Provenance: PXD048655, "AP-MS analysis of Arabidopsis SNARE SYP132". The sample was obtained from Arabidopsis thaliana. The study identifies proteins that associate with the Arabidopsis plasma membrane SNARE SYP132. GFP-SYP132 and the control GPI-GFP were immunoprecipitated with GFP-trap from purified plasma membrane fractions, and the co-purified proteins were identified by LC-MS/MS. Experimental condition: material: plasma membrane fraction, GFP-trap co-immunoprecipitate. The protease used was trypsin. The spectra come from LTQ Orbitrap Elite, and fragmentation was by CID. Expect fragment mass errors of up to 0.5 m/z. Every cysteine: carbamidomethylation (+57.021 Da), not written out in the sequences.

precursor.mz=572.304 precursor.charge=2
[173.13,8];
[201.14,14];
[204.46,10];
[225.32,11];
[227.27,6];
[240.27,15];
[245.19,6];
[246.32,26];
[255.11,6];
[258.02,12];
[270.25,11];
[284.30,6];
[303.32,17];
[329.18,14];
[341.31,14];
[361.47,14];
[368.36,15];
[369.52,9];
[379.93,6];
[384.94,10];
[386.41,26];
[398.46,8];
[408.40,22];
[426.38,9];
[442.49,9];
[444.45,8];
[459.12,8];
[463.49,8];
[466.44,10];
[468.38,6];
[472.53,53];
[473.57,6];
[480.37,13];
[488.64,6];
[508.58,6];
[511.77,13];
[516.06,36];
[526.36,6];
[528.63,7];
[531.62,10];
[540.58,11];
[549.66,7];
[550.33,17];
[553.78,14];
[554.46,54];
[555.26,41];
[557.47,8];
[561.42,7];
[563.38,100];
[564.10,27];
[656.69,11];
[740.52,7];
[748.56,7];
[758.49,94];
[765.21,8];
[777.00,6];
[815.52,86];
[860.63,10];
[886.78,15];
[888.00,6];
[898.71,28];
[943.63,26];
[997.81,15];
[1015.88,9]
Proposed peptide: LSGAGPSNVDVK (secure)
Modifications: none
Neutral mass: 1142.593 Da
Order not shown by the fragments: P6-V9
Interpreted peaks: a2 173.13 | b2 201.14 | b3-H2O 240.27 | y2 246.32 | b4 329.18 | y3 361.47 | b5-H2O 368.36 | y7++ 379.93 | b5 386.41 | y8++ 408.40 | y4-H2O 442.49 | y10++ 472.53 | y11++ 516.06 | y5-NH3 557.47 | precursor-H2O++ 563.38 | y7-H2O 740.52 | y7 758.49 | y8 815.52 | y9 886.78 | b10 898.71 | y10 943.63 | b11 997.81